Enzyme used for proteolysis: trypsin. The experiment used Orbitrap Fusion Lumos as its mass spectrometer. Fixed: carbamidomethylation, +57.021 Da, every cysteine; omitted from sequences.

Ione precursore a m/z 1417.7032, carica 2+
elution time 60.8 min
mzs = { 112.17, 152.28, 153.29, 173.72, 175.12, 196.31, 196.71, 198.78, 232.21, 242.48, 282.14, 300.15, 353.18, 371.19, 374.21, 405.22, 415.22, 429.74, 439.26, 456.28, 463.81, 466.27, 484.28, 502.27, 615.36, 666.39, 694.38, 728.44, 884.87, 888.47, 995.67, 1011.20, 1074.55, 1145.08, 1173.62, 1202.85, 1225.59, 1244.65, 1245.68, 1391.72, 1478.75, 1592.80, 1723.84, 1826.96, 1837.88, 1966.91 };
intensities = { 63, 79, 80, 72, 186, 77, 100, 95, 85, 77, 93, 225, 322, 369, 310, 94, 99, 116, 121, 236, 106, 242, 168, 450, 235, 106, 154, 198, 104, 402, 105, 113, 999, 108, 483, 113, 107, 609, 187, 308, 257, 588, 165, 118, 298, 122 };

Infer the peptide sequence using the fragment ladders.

With m/z 1417.7032 and charge 2+, the precursor has a neutral mass of 2833.392 Da.

We read the y series from the C-terminus, starting from water plus a proton (19.018):
y1 175.12: +156.10 = R
y3 374.21: +199.09 = maybe A + Q; order not shown
y4 502.27: +128.06 = Q
y5 615.36: +113.09 = L/I
y6 728.44: +113.08 = L/I
y7 888.47: +160.03 = C(+57.02)
y8 1074.55: +186.08 = W
y9 1173.62: +99.07 = V
y10 1244.65: +71.03 = A
y11 1391.72: +147.07 = F
y12 1478.75: +87.03 = S
y13 1592.80: +114.05 = N
y14 1723.84: +131.04 = M
y15 1837.88: +114.04 = N
MH+ minus the last y ion: 996.52 = a gap (residues unknown)

The b series is read from the N-terminus and starts from a proton (1.007):
b? 300.15: +299.14 = a gap (residues unknown)
b? 371.19: +71.04 = A
b? 484.28: +113.09 = L/I

b 484.28 plus y 1837.88 differs from the neutral mass plus two protons by 513.25 = a gap (residues unknown)

Combined: <gap 299.14>AL<gap 513.25>NMNSFAVWCLLQ<gap 199.09>R. These steps give only the mass of each gap. Each L may be isoleucine.

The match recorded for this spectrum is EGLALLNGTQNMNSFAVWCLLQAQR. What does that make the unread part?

Gap 299.14 -> EGL (299.148)
Gap 513.25 -> LNGTQ (513.255)
Gap 199.09 -> AQ (199.096)
Its calculated mass is 2833.400 Da, and the precursor gives 2833.392.

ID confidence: 99%
Peaks accounted for: 175.12: y1+, 282.14: b3-H2O+, 300.15: b3+, 353.18: b4-H2O+, 371.19: b4+, 374.21: y3+, 456.28: a5+, 466.27: b5-H2O+, 484.28: b5+, 502.27: y4+, 615.36: y5+, 694.38: b7-NH3+, 728.44: y6+, 888.47: y7+, 1074.55: y8+, 1173.62: y9+, 1225.59: b12-NH3+, 1244.65: y10+, 1391.72: y11+, 1478.75: y12+, 1592.80: y13+, 1723.84: y14+, 1837.88: y15+